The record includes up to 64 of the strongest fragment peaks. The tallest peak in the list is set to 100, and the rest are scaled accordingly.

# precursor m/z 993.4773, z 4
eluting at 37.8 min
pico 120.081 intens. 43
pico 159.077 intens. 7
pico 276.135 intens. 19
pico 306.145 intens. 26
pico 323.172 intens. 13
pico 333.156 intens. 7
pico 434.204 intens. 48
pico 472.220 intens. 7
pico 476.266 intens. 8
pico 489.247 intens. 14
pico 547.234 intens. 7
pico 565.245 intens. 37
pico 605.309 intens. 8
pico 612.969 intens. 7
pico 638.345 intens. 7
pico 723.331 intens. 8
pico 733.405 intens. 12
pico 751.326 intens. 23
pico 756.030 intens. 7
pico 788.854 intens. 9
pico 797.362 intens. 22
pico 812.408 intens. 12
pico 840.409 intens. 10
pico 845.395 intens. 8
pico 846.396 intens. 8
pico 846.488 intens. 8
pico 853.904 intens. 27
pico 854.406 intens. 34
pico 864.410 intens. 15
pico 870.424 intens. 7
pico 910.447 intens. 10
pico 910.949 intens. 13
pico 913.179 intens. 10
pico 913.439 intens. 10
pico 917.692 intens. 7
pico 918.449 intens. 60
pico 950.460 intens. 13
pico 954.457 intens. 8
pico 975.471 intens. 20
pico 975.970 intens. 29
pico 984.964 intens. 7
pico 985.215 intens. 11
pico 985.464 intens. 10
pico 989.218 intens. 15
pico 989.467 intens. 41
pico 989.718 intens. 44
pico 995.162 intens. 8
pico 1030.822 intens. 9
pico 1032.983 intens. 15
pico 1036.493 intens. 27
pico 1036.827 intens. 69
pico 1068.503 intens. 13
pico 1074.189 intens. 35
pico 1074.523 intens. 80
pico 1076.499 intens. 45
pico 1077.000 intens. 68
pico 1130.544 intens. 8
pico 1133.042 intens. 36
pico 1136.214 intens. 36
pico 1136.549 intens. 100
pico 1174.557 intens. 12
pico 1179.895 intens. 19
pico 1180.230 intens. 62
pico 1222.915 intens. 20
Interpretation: TGFQMWLEENRSNILSDNPDFSDEADIIKEGMIR - 0.99
Calculated monoisotopic mass: 3969.8513 Da | Share of listed intensity explained: 87% | From protein: WD repeat and HMG-box DNA-binding protein 1 (WDHD1, O75717) | Position in protein: 1020-1053 | Stretches of unproven order: T1-G2, N10-N13, P19-D20, F21-I27, G31-R34
Assigned peaks: imm F at 120.081; b2 at 159.077; int. FQ at 276.135; b3 at 306.145; int. GFQ at 333.156; b4 at 434.204; y4 at 476.266; b5-18 at 547.234; b5 at 565.245; y5 at 605.309; a6 at 723.331; y6 at 733.405; b6 at 751.326; b13-17^2+ at 788.854; b13^2+ at 797.362; y14^2+ at 812.408; b14-17^2+ at 845.395; b7-18 at 846.396; y7 at 846.488; b14^2+ at 853.904; b14^2+ iso1 at 854.406; b7 at 864.410; b15^2+ at 910.447; b15^2+ iso1 at 910.949; y16^2+ at 918.449; y25^3+ at 950.460; y17^2+ at 975.471; y17^2+ iso1 at 975.970; prec-17^4+ at 989.218; prec-17^4+ iso1 at 989.467; prec-17^4+ iso2 at 989.718; y18^2+ at 1032.983; y27^3+ at 1036.493; y27^3+ iso1 at 1036.827; b18^2+ at 1068.503; y28^3+ at 1074.189; y28^3+ iso1 at 1074.523; y19^2+ at 1076.499; y19^2+ iso1 at 1077.000; y20^2+ at 1133.042; y29^3+ at 1136.214; y29^3+ iso1 at 1136.549; y30^3+ at 1179.895; y30^3+ iso1 at 1180.230

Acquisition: Derived from Homo sapiens. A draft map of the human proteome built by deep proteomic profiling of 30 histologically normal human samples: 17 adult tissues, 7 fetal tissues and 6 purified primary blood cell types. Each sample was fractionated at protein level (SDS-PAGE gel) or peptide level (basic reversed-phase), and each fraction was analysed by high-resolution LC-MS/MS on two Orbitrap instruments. Sample conditions: clinical group: histologically normal; time: fetal; material: ovary; extract: basic reversed-phase peptide fractionation; method: basic reversed-phase fractionation, LTQ Orbitrap Velos; fraction: 20. Protease used: trypsin. The fragmentation method was HCD.